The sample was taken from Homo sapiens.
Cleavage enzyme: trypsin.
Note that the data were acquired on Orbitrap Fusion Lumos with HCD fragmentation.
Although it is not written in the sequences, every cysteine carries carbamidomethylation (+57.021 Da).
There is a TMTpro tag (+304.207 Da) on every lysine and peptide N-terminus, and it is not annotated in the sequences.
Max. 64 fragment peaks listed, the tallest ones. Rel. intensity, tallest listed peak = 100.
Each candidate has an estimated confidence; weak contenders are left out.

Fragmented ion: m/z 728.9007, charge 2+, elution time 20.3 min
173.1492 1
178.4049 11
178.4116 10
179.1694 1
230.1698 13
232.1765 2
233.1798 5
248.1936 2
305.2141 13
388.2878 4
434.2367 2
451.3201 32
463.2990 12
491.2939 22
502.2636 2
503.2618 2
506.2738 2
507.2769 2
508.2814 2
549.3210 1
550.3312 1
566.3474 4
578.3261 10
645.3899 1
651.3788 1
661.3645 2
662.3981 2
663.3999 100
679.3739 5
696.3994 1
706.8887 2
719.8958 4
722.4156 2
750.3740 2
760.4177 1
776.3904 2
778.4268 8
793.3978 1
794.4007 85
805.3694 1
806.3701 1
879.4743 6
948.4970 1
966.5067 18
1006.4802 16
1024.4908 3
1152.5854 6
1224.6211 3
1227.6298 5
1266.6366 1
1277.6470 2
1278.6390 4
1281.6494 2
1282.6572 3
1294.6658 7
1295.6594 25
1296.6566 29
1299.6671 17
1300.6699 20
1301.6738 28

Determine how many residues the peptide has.
7 residues in total.

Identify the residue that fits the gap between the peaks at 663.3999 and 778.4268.
The interval measures 115.0269 and matches aspartate (D), residue mass 115.0269.

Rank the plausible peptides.
WSTDPDK
ID confidence: firm, 99%
Could also be: nothing close

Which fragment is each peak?
305.2141 whole tag, 451.3201 y1+, 463.2990 a1+, 491.2939 b1+, 549.3210 y2-NH3+, 550.3312 a2+, 566.3474 y2+, 578.3261 b2+, 645.3899 y3-H2O+, 651.3788 a3+, 661.3645 b3-H2O+, 663.3999 y3+, 679.3739 b3+, 719.8958 precursor-H2O++, 760.4177 y4-H2O+, 776.3904 b4-H2O+, 778.4268 y4+, 794.4007 b4+, 879.4743 y5+, 948.4970 y6-H2O+, 966.5067 y6+, 1006.4802 b6+

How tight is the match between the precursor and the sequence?
From the calculated m/z, 728.9000, an error of +0.9 ppm follows.

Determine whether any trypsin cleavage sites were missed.
There are none.

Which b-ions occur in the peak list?
b1, b2, b3, b4 and b6.